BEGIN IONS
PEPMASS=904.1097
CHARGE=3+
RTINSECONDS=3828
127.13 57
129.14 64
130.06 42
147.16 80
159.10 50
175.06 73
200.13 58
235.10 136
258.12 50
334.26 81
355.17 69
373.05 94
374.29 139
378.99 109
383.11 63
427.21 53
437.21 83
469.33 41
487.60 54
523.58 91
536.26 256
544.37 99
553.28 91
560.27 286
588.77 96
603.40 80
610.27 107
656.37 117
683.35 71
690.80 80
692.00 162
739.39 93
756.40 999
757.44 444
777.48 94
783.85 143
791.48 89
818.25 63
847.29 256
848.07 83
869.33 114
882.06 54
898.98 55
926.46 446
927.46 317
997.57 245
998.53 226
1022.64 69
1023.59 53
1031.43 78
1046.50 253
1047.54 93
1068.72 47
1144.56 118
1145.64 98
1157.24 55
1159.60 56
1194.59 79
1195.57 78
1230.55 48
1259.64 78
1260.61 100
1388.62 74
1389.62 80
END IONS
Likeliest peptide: AMPHVPSASGSTAQEDFAGLPVGENLK
ID confidence: almost certain
Formula: C117H184N32O40S
Error: +0.2 ppm
Explained intensity: 55%
Bonds covered: 13 of 26
Neutral mass: 2709.307 Da
Order not shown by the fragments: A1-H4, P6-A8, S9-A13, G19-L20, P21-V22, G23-E24, N25-L26
Identified fragments: 129.14 -> y1-H2O | 147.16 -> y1 | 175.06 -> a2 | 374.29 -> y3 | 378.99 -> y7^2+ | 437.21 -> b4 | 536.26 -> b5 | 560.27 -> y5 | 588.77 -> b13-H2O^2+ | 739.39 -> y7-NH3 | 756.40 -> y7 | 757.44 -> y7 isotope | 783.85 -> b16^2+ | 791.48 -> b8 | 926.46 -> y9 | 927.46 -> y9 isotope | 997.57 -> y10 | 1144.56 -> y11 | 1145.64 -> y11 isotope | 1194.59 -> b13 | 1259.64 -> y12 | 1388.62 -> y13 | 1389.62 -> y13 isotope

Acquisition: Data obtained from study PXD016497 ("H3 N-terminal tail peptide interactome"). Organism of origin: Xenopus laevis. Proteolysis was carried out with trypsin. Fragmentation was carried out by HCD, with Orbitrap Fusion as the instrument. Fragment m/z values are accurate only to about 0.5.